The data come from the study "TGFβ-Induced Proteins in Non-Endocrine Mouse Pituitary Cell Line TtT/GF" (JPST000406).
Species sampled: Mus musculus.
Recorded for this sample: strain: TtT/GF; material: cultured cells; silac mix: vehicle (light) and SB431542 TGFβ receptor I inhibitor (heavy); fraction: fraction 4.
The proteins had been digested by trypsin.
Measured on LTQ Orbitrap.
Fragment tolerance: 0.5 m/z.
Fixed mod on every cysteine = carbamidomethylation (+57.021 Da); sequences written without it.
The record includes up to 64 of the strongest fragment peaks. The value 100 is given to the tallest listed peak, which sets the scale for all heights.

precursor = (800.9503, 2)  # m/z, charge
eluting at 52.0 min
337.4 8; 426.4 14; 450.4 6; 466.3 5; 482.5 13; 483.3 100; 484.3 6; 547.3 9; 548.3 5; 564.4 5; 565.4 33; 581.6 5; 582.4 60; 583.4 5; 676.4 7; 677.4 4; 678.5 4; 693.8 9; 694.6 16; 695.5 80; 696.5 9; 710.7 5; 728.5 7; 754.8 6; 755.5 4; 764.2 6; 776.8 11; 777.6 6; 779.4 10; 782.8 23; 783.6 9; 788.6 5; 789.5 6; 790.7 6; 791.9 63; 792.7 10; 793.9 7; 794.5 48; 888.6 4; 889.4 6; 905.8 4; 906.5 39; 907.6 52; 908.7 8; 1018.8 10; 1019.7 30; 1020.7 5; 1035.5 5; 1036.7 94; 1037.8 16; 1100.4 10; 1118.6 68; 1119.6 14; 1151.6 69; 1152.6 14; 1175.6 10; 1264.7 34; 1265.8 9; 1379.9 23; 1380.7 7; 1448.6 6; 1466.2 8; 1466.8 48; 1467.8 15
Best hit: K[Label:13C(6)]SDIDEIVLVGGSTR[Label:13C(6)] - 99%
Formula: C55[13C]12H117N19O25
Intensity explained: 84%
Backbone bonds with an ion: 11 of 14
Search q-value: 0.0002
Species: Mus musculus
Precursor neutral mass: 1599.886 Da
Annotated peaks:
337.4 8 b3; 426.4 14 y4; 450.4 6 b4; 466.3 5 y5-NH3; 482.5 13 ?; 483.3 100 y5; 484.3 6 y5 M+1; 547.3 9 b5-H2O; 548.3 5 ?; 564.4 5 y6-H2O; 565.4 33 b5; 581.6 5 ?; 582.4 60 y6; 583.4 5 y6 M+1; 676.4 7 b6-H2O; 677.4 4 ?; 678.5 4 ?; 693.8 9 ?; 694.6 16 ?; 695.5 80 y7; 696.5 9 y7 M+1; 710.7 5 ?; 728.5 7 ?; 754.8 6 ?; 755.5 4 ?; 764.2 6 ?; 776.8 11 ?; 777.6 6 ?; 779.4 10 ?; 782.8 23 ?; 783.6 9 ?; 788.6 5 ?; 789.5 6 b7-H2O; 790.7 6 ?; 791.9 63 p-H2O²⁺; 792.7 10 ?; 793.9 7 ?; 794.5 48 y8; 888.6 4 b8-H2O; 889.4 6 b8-NH3; 905.8 4 ?; 906.5 39 b8; 907.6 52 y9; 908.7 8 y9 M+1; 1018.8 10 y10-H2O; 1019.7 30 b9; 1020.7 5 b9 M+1; 1035.5 5 ?; 1036.7 94 y10; 1037.8 16 y10 M+1; 1100.4 10 ?; 1118.6 68 b10; 1119.6 14 b10 M+1; 1151.6 69 y11; 1152.6 14 y11 M+1; 1175.6 10 b11; 1264.7 34 y12; 1265.8 9 y12 M+1; 1379.9 23 y13; 1380.7 7 y13 M+1; 1448.6 6 ?; 1466.2 8 ?; 1466.8 48 y14; 1467.8 15 y14 M+1